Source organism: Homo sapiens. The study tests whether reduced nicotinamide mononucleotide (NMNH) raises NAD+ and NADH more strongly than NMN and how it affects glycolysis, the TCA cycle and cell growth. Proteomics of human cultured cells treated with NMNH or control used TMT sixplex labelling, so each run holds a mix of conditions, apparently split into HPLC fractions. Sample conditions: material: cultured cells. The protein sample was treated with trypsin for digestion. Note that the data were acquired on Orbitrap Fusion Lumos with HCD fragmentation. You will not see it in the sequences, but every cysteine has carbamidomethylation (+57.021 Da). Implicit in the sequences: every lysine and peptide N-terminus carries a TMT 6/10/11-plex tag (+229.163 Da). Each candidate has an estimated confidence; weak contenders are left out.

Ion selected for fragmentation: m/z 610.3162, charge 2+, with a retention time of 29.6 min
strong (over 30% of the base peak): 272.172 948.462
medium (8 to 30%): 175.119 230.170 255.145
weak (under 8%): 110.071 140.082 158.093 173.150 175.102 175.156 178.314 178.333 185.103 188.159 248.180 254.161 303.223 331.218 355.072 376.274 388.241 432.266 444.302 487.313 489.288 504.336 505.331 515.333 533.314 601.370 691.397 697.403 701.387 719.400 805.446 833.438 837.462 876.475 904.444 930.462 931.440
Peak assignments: 175.119 [y1 +R], 272.172 [y2 +P], 331.218 [b1 +T], 432.266 [b2 +T], 533.314 [b3 +T], 719.400 [b4 +W], 833.438 [b5 +N], 948.462 [b6 +D], 158.093 [y1-NH3], 254.161 [y2-H2O], 255.145 [y2-NH3], 701.387 [b4-H2O], 930.462 [b6-H2O], 931.440 [b6-NH3], 303.223 [a1], 691.397 [a4], 805.446 [a5], 230.170 [tag ion]
Top hit: TTTWNDPR - secure
Mods: only the fixed ones; Theoretical neutral mass: 1218.6196 Da; Mass error: -1.4 ppm; Bond coverage: 7 of 7; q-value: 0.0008; Taxon: Homo sapiens; Measured neutral mass: 1218.618 Da; Stretches of unproven order: none